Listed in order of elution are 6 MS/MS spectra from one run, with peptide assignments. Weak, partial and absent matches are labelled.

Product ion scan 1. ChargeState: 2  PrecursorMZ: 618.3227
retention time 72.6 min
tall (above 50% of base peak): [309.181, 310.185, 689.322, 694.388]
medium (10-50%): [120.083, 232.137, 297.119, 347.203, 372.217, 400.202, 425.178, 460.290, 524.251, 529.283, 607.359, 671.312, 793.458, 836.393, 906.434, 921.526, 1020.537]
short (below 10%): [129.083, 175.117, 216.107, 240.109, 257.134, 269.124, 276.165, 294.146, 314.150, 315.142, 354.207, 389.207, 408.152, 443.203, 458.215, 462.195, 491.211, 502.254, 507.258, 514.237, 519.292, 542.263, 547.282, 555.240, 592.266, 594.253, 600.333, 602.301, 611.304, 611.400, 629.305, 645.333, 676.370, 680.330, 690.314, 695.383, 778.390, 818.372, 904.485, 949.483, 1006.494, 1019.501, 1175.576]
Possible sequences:
* EGQQVSFIATR (99%)
Fragment ions: 175.117: y1, 276.165: y2, 347.203: y3, 460.290: y4, 607.359: y5, 694.388: y6, 793.458: y7, 921.526: y8, 542.263: b5, 676.370: y6-H2O, 904.485: y8-NH3, 297.119: b3-H2O, 425.178: b4-H2O, 524.251: b5-H2O, 120.083: imm(F)

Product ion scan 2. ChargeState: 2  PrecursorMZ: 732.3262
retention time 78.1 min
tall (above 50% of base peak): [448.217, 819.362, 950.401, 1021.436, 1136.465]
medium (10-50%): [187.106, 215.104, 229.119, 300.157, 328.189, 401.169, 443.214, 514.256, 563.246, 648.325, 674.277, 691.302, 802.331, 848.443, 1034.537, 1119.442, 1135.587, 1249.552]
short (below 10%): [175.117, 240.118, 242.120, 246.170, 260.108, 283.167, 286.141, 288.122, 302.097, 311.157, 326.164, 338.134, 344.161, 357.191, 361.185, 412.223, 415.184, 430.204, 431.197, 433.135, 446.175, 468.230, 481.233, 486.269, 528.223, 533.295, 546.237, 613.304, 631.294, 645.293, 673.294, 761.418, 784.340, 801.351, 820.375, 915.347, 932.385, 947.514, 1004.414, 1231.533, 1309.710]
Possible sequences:
* DVLDAMQQDSGER (99%)
Fragment ions: 175.117: y1, 361.185: y3, 448.217: y4, 563.246: y5, 691.302: y6, 819.362: y7, 950.401: y8, 1021.436: y9, 1136.465: y10, 1249.552: y11, 215.104: b2, 328.189: b3, 443.214: b4, 514.256: b5, 645.293: b6, 344.161: y3-NH3, 430.204: y4-H2O, 673.294: y6-H2O, 674.277: y6-NH3, 801.351: y7-H2O, 802.331: y7-NH3, 932.385: y8-H2O, 1004.414: y9-NH3, 1119.442: y10-NH3, 1231.533: y11-H2O, 187.106: a2, 229.119: internal LD, 260.108: internal MQ, 300.157: internal LDA, 431.197: internal LDAM, 446.175: internal DAMQ

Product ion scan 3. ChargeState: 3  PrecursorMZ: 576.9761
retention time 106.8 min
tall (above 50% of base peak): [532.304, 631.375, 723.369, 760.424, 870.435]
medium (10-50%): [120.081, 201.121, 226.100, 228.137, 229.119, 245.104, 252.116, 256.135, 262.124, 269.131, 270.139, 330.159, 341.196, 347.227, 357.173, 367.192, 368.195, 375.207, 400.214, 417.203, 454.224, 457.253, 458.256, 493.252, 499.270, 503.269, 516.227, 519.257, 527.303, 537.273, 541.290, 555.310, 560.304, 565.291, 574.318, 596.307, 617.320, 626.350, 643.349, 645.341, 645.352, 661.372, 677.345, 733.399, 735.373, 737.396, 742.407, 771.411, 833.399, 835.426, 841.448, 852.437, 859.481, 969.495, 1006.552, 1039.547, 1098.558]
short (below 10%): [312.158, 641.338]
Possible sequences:
* TPAPTSPAFVEVGQTVK (90%)
Fragment ions: 347.227: y3, 532.304: y5, 631.375: y6, 760.424: y7, 859.481: y8, 1006.552: y9, 367.192: b4, 723.369: b8, 870.435: b9, 969.495: b10, 1098.558: b11, 458.256: y4-NH3, 742.407: y7-H2O, 537.273: b6-H2O, 852.437: b9-H2O, 201.121: internal TV, 229.119: internal VE, 357.173: internal APTS, 454.224: internal PAPTS, 120.081: imm(F)

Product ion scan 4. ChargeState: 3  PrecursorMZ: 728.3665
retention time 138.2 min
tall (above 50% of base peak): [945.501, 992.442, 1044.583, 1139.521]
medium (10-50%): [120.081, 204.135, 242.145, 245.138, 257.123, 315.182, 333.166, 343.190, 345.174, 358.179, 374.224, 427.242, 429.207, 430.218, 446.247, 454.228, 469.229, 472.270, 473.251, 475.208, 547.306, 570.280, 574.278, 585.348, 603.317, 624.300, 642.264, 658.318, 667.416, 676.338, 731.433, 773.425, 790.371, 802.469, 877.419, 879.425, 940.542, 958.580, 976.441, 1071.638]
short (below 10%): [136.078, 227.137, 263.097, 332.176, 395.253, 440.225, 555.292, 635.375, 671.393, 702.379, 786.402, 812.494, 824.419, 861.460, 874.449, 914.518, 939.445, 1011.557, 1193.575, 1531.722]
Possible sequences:
* ATGIKPVYDVFDSNETLEGK (90%)
Fragment ions: 204.135: y2, 547.306: y5, 877.419: y8, 992.442: y9, 1139.521: y10, 667.416: b7, 945.501: b9, 473.251: b9^2, 1044.583: b10, 430.218: y8-H2O^2, 120.081: imm(F), 136.078: imm(Y)

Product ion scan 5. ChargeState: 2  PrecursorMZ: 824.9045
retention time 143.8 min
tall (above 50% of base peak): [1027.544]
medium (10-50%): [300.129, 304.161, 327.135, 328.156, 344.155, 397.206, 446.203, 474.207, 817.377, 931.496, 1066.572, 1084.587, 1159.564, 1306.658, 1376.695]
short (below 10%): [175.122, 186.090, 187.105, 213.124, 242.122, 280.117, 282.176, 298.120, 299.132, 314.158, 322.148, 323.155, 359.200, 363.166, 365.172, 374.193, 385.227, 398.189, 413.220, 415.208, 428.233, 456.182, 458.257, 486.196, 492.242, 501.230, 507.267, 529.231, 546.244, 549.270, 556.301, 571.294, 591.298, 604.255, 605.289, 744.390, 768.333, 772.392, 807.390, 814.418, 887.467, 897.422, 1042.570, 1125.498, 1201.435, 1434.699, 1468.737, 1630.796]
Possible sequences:
* QSGAFMPIGEIVDER (90%)
Fragment ions: 175.122: y1, 304.161: y2, 1027.544: y9, 1376.695: y12, 344.155: b4, 501.230: y4-NH3, 327.135: b4-NH3, 474.207: b5-NH3, 604.255: b6-H2O, 363.166: internal SGAF

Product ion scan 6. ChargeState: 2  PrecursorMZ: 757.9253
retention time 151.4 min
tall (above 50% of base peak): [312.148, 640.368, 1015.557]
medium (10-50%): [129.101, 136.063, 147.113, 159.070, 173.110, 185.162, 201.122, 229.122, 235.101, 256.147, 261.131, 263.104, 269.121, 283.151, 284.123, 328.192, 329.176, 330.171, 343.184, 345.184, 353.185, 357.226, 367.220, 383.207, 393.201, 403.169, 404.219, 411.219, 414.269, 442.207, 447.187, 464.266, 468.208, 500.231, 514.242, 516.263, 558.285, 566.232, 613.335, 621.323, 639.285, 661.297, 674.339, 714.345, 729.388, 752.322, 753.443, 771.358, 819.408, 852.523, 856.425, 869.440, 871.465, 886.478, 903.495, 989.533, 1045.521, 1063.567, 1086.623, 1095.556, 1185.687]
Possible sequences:
* DLTVAYVIPEGPLK (50%)
* DITVAYVIPEGPLK (50%)
Fragment ions (first sequence): 147.113: y1, 414.269: y4, 640.368: y6, 753.443: y7, 852.523: y8, 1086.623: y10, 1185.687: y11, 229.122: b2, 330.171: b3, 129.101: y1-H2O, 411.219: b4-H2O, 201.122: a2, 284.123: internal PEG

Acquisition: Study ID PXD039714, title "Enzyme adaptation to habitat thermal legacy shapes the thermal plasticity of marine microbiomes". Conditions of this sample: organism: marine sediment microbial community; material: marine sediment proteome. Enzymatic digestion was performed using trypsin. The peptides were measured on TripleTOF 5600.